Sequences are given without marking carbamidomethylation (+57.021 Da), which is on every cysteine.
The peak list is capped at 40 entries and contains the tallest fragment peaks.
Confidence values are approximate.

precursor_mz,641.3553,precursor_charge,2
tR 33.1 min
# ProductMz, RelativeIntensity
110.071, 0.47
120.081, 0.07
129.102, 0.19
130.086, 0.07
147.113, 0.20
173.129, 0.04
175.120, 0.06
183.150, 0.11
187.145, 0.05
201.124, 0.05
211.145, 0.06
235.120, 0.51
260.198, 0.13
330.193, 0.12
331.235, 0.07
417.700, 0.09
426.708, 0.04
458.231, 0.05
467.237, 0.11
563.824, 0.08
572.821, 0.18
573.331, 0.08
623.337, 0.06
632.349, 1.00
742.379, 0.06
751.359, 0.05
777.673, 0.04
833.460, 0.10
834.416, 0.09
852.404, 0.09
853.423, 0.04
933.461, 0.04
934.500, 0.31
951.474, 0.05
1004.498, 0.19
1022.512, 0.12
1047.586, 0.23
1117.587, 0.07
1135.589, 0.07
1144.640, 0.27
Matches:
1) HPLTGGGMTVALK: 0.99
Mods: none
Calculated mass: 1280.6911 Da
Precursor mass error: +3.9 ppm
Backbone bonds with an ion: 9 of 12
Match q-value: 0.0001
Source protein: Squalene monooxygenase (Sqle, P52019)
Observed mass: 1280.696 Da
Fragment matches: 147.113 y1 | 260.198 y2 | 331.235 y3 | 833.460 y9 | 934.500 y10 | 1047.586 y11 | 1144.640 y12 | 572.821 y12^2+ | 235.120 b2 | 751.359 b8 | 852.404 b9 | 426.708 b9^2+ | 951.474 b10 | 1022.512 b11 | 1135.589 b12 | 129.102 y1-18 | 130.086 y1-17 | 563.824 y12-18^2+ | 330.193 b3-18 | 417.700 b9-18^2+ | 933.461 b10-18 | 467.237 b10-18^2+ | 1004.498 b11-18 | 1117.587 b12-18 | 632.349 parent-18^2+ | 173.129 internal-TV-28 | 183.150 internal-PL-28 | 201.124 internal-TV | 211.145 internal-PL | 110.071 imm H

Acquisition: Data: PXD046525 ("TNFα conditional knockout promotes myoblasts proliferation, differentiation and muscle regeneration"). The analysed material came from Mus musculus. Sample conditions: material: primary myoblasts; genotype: floxed control (Tnf flox); time: 2 days differentiation; extract: cytoplasmic protein fraction. Protein cleavage by trypsin. Fragmentation was carried out by HCD, with Orbitrap Exploris 480 as the instrument.